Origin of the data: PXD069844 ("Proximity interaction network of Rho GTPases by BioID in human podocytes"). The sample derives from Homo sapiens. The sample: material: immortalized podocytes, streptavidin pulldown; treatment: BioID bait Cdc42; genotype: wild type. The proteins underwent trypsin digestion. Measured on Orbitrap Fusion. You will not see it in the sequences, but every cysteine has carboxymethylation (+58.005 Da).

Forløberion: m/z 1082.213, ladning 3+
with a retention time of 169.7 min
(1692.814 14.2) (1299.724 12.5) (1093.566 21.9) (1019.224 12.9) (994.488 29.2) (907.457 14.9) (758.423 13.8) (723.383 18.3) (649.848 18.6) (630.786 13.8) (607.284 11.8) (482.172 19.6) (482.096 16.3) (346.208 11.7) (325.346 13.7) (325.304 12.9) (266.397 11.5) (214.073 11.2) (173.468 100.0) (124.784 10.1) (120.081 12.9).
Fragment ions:
907.46  y8+
994.49  y9+ +S
1093.57  y10+ +V
758.42  b6+
649.85  b11++
723.38  b12++ +F
120.08  imm. F
Match: [+27.9949]-LRPLSYPQTDVFLVCFSVVSPSSFENVK (unlikely)